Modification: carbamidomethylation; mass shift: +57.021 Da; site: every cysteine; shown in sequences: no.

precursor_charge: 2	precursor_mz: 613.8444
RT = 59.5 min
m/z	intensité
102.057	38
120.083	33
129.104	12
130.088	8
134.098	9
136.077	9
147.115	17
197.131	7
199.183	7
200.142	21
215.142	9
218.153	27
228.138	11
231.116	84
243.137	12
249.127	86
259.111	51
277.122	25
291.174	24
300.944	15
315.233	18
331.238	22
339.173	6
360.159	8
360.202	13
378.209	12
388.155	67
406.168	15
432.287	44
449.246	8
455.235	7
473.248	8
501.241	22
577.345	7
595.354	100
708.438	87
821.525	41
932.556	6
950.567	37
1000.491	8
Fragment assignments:
m/z 147.115: y1
m/z 218.153: y2
m/z 331.238: y3
m/z 432.287: y4
m/z 595.354: y5
m/z 708.438: y6
m/z 821.525: y7
m/z 950.567: y8
m/z 277.122: b2
m/z 406.168: b3
m/z 129.104: y1-H2O
m/z 130.088: y1-NH3
m/z 200.142: y2-H2O
m/z 577.345: y5-H2O
m/z 932.556: y8-H2O
m/z 259.111: b2-H2O
m/z 388.155: b3-H2O
m/z 501.241: b4-H2O
m/z 102.057: a1
m/z 249.127: a2
m/z 197.131: internal TL-H2O
m/z 215.142: internal TL
m/z 243.137: internal EL
m/z 378.209: internal LYT
m/z 449.246: internal YTLA
m/z 120.083: immonium F
m/z 136.077: immonium Y
Best hit: EFELLYTLAK, 0.99
PTMs: none | Formula: C59H91N11O17 | Monoisotopic mass: 1225.6594 Da | Precursor neutral mass: 1225.674 Da

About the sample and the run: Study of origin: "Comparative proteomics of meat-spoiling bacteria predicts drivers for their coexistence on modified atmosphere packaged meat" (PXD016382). The sample: material: bacterial cells; medium: meat simulation medium; time: exponential growth phase. Digestion: trypsin. Acquisition details: instrument Q Exactive HF-X, fragmentation HCD.